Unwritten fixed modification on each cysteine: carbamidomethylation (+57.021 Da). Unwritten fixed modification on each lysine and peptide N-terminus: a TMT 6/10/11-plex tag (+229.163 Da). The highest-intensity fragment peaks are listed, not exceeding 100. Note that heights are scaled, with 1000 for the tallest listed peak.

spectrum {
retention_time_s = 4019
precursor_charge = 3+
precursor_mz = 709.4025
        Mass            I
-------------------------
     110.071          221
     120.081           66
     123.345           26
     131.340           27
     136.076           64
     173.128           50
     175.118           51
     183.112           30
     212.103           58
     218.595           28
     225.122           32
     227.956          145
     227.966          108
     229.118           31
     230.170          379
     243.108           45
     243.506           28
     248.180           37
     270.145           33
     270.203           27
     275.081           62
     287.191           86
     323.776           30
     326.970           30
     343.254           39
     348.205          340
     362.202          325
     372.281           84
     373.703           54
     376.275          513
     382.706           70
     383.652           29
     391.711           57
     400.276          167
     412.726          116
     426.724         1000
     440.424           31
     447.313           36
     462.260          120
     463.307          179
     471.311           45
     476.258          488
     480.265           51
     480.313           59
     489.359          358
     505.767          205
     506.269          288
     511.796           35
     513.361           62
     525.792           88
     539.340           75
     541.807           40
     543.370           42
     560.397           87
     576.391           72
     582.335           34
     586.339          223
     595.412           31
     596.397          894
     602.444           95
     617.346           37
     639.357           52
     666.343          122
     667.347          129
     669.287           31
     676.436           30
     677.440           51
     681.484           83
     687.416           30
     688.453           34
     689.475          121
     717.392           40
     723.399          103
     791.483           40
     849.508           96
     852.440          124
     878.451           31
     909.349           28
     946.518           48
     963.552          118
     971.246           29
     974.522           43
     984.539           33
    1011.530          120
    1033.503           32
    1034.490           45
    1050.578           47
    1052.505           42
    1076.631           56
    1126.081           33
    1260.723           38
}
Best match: LQDHEVVINCSILK
Reliability: fairly confident, 90%
Modifications: only the fixed ones
Theoretical neutral mass: 2125.1971 Da
Error: -5.4 ppm
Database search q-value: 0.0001
Source protein: Protein enabled (ena, Q8T4F7)
Residues: 349-362
Precursor neutral mass: 2125.186 Da
Peak labels: 110.071 -> Imm-H; 229.118 -> int. EV; 230.170 -> cleaved tag; 275.081 -> int. NC; 343.254 -> b1+; 362.202 -> b4++; 376.275 -> y1+; 426.724 -> b5++; 471.311 -> b2+; 476.258 -> b6++; 489.359 -> y2+; 525.792 -> b7++; 582.335 -> b8++; 586.339 -> b3+; 602.444 -> y3+; 639.357 -> b9++; 689.475 -> y4+; 723.399 -> b4+; 849.508 -> y5+; 852.440 -> b5+; 946.518 -> y6-NH3+; 963.552 -> y6+; 1050.578 -> b7+; 1076.631 -> y7+

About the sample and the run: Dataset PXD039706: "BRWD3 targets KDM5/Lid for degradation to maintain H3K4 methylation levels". Source organism: Drosophila melanogaster. Sample conditions: material: embryos; time: 18-24 h after egg laying; extract: anti-HA immunoprecipitation; mixed conditions: BRWD3-HA IP and Oregon-R control IP, 3 replicates each. Cleavage enzyme: trypsin. The instrument in this experiment was Orbitrap Fusion; ions were fragmented by HCD.